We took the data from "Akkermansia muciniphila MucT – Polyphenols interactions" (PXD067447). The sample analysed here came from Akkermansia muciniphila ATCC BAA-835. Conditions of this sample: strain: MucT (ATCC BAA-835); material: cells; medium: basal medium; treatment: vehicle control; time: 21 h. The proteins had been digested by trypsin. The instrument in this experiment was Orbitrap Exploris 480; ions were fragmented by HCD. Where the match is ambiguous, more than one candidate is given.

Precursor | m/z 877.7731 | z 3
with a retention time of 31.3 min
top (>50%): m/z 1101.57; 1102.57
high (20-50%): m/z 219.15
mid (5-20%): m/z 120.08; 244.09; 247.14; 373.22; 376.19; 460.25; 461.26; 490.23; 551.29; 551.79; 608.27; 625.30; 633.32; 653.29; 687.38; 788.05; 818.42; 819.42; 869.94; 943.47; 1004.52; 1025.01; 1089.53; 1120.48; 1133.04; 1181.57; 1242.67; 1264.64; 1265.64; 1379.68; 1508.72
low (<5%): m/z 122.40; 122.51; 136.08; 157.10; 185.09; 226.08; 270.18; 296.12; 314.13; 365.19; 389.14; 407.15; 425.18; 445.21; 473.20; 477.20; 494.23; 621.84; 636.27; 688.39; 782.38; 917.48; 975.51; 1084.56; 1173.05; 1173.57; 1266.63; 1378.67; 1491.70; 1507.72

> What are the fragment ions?
  461.26 y4
  688.39 y6
  975.51 y9
  1242.67 y12
  621.84 y12++
  819.42 y16++
  869.94 y17++
  943.47 y18++
  1025.01 y19++
  1089.53 y20++
  1133.04 y21++
  1181.57 y22++
  788.05 y22+++
  1266.63 y24++
  157.10 b2
  270.18 b3
  1173.05 y22-NH3++
  296.12 PSE-H2O internal
  314.13 PSE internal
  477.20 PSEY internal
  120.08 imm F
  136.08 imm Y

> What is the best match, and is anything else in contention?
VGIPSEYFTSGNHPGISEAVQNTVK, probability 99%
Likely also present: FVENYPSVMNISPTR [z=2] - b2 247.14, y3 373.22, b3 376.19, y4 460.25, b4 490.23, b5 653.29, y6 687.38, y7 818.42, y8 917.48, y9 1004.52, y10 1101.57, y11 1264.64, y12 1378.67, y13 1507.72